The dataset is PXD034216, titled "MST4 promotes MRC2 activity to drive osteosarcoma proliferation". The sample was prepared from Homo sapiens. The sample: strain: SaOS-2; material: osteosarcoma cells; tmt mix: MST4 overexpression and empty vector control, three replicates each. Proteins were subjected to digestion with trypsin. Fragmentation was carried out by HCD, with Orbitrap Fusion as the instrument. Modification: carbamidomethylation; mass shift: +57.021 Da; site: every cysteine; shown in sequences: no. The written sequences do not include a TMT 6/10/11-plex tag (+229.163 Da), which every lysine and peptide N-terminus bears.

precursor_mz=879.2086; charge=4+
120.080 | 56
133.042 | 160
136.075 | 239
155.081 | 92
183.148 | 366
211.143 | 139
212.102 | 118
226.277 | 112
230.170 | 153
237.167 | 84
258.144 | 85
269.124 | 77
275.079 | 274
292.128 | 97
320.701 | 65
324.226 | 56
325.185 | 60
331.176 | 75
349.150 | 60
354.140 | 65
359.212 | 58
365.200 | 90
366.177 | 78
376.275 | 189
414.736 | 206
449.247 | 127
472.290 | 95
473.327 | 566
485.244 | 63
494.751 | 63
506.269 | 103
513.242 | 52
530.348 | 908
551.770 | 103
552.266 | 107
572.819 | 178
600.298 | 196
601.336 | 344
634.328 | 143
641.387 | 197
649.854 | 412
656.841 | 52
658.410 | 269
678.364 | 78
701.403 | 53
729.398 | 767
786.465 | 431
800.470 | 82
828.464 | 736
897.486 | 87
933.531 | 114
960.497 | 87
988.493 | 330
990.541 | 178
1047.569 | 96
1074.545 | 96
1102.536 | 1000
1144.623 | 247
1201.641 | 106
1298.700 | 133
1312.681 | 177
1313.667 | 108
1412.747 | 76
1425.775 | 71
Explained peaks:
376.28	y1 +K
473.33	y2 +P
237.17	y2^2
530.35	y3 +G
658.41	y4 +Q
786.47	y6 +GA
933.53	y7 +F
1047.57	y9 +GG
1144.62	y10 +P
572.82	y10^2
1201.64	y11 +G
1298.70	y12 +P
649.85	y12^2
678.36	y13^2 +G
1412.75	y14 +G
359.21	b1 +E
472.29	b2 +L
601.34	b3 +E
729.40	b4 +Q
828.46	b5 +V
988.49	b6 +C
1102.54	b7 +N
1312.68	b9 +PI
641.39	y4-17
701.40	a4
800.47	a5
960.50	a6
1074.55	a7
155.08	internal GP
183.15	internal PI-28
211.14	internal PI
212.10	internal NP
258.14	internal ISG
269.12	internal GGPG
275.08	internal CN
292.13	internal YQ
324.23	internal PII
325.19	internal NPI
349.15	internal YQG
366.18	internal PGPGG
513.24	internal PGPGGF
120.08	immonium F
133.04	immonium C(cam)
136.08	immonium Y
230.17	whole tag
Ranking: {"ELEQVCNPIISGLYQGAGGPGPGGFGAQGPK": "very strong, 99%"}
Modified residues: only the fixed ones
Molecular formula: C150[13C]8H247N39[15N]2O47S
Calculated mass: 3512.8128 Da
Species: Homo sapiens
Neutral mass: 3512.805 Da